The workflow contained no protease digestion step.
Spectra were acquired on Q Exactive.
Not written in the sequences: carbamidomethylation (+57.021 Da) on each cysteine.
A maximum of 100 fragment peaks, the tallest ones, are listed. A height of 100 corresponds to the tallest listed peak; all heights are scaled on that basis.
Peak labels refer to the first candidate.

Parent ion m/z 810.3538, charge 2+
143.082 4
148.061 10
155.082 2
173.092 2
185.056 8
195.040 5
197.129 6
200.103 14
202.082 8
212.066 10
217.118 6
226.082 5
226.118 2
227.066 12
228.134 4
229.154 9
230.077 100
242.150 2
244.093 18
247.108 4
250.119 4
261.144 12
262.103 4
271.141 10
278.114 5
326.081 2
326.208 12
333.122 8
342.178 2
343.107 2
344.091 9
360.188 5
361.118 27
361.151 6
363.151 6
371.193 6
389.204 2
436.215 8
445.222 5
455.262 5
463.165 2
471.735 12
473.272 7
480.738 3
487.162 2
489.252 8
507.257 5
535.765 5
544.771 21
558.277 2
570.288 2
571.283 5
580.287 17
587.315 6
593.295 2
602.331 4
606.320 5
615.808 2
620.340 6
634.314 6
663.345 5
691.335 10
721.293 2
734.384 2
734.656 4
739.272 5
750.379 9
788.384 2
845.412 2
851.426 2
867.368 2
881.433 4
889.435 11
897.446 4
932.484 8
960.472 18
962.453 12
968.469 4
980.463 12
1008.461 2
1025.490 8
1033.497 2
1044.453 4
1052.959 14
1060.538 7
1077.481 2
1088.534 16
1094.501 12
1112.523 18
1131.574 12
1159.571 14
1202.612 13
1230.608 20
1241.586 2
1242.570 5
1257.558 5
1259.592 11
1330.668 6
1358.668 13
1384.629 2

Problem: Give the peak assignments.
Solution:
* 230.077 = b2
* 361.118 = b3
* 1112.523 = y10
* 244.093 = y2-H2O
* 1094.501 = b10
* 1259.592 = y11
* 212.066 = b2-H2O
* 344.091 = b3-NH3
* 202.082 = a2
* 1025.490 = y9
* 333.122 = a3
* 363.151 = y3
* 360.188 = int(SGSK)
* 1257.558 = b11
* 739.272 = b7
* 1242.570 = y11-NH3
* 968.469 = y8
* 881.433 = y7
* 262.103 = y2
* 1008.461 = y9-NH3
* 867.368 = b8
* 1241.586 = y11-H2O
* 343.107 = b3-H2O

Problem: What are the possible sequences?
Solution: DNMFSGSKINYTEN [near certain, 99%]

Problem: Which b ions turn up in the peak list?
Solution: b2, b3, b7, b8, b10 and b11.